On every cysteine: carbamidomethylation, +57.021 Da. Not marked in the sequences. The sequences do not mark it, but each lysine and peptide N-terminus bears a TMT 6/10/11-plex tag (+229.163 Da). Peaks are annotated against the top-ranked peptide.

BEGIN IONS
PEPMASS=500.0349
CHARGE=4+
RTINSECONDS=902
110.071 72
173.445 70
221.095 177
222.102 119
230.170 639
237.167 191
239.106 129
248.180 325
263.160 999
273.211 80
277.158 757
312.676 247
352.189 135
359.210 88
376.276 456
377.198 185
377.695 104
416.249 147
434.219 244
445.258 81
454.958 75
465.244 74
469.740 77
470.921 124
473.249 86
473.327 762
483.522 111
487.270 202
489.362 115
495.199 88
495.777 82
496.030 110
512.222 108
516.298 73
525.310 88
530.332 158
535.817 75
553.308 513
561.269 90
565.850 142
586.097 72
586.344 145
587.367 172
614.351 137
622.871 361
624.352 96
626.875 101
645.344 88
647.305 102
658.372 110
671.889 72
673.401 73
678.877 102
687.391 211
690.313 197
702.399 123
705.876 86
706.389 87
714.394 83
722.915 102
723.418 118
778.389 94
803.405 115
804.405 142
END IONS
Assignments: 376.276 (y1); 473.327 (y2); 237.167 (y2²⁺); 587.367 (y3); 702.399 (y4); 530.332 (y5²⁺); 565.850 (y6²⁺); 622.871 (y7²⁺); 687.391 (y8²⁺); 722.915 (y9²⁺); 416.249 (b1); 553.308 (b2); 277.158 (b2²⁺); 624.352 (b3); 312.676 (b3²⁺); 377.198 (b4²⁺); 434.219 (b5²⁺); 469.740 (b6²⁺); 705.876 (b8²⁺); 470.921 (b8³⁺); 678.877 (y8-NH3²⁺); 714.394 (y9-NH3²⁺); 525.310 (a2); 495.777 (parent-NH3⁴⁺); 658.372 (internal NAKD); 110.071 (imm H); 230.170 (tag ion); 496.030 (parent-NH3⁴⁺ 13C); 723.418 (y9²⁺ 13C)
First choice: WHAENAKDNPK [almost certain, 99%]
Calculated monoisotopic mass: 1996.1099 Da | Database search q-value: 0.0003 | Precursor neutral mass: 1996.110 Da

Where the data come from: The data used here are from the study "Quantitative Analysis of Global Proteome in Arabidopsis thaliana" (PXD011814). Biological source: Arabidopsis thaliana. The sample: material: seedling. The peptides result from digestion with trypsin. Run on Q Exactive, fragmented with HCD.